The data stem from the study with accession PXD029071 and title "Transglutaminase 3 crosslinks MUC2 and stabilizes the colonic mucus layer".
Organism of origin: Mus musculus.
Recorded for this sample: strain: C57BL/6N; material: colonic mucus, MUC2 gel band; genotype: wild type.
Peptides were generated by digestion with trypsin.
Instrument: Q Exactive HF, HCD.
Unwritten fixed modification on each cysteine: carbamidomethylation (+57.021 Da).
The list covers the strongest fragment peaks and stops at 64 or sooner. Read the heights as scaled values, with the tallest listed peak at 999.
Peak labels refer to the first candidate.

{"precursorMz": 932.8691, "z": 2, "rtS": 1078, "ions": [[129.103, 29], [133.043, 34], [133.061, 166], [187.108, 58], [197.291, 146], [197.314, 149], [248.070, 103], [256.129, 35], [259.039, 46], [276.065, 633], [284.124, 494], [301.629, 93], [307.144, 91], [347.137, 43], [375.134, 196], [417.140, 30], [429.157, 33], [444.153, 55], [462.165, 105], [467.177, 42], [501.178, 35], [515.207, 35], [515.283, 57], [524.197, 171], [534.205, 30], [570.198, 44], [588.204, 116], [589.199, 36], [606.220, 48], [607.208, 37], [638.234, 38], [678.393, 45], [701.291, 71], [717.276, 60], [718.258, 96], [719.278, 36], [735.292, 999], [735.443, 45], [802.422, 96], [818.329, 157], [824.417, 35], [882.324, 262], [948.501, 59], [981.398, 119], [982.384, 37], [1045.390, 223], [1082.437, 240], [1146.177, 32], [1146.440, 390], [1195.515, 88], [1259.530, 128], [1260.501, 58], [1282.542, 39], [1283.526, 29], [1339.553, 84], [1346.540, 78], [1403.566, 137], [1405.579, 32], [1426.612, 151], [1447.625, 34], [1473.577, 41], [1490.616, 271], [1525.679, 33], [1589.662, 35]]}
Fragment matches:
- 307.144: y_2+
- 467.177: y_3+
- 524.197: y_4+
- 638.234: y_5+
- 735.292: y_6+
- 882.324: y_7+
- 1045.390: y_8+
- 1146.440: y_9+
- 1259.530: y_10+
- 1346.540: y_11+
- 1403.566: y_12+
- 1490.616: y_13+
- 1589.662: y_14+
- 276.065: b_2+
- 375.134: b_3+
- 462.165: b_4+
- 606.220: b_6+
- 129.103: y_1-H2O+
- 718.258: y_6-NH3+
- 818.329: y_7-CH4SO+
- 981.398: y_8-CH4SO+
- 1082.437: y_9-CH4SO+
- 1426.612: y_13-CH4SO+
- 1473.577: y_13-NH3+
- 1525.679: y_14-CH4SO+
- 444.153: b_4-H2O+
- 501.178: b_5-H2O+
- 588.204: b_6-H2O+
- 701.291: b_7-H2O+
- 248.070: a_2+
- 347.137: a_3+
- 187.108: internal-VS
- 429.157: internal-PNGC
- 133.043: imm(C(cam))
Leading candidate: DCVSGSITYM[Oxidation]PNGCCK
Chance of being right: 99%
Modified residues: oxidation on M10
Calculated monoisotopic mass: 1863.7260 Da
Share of listed intensity explained: 70%
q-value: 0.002
Protein: Mucin-2 (Muc2, Q80Z19)
Species: Mus musculus
Peptide ends: one end was not made by the enzyme
Order not shown by the fragments: D1-C2, C15-K16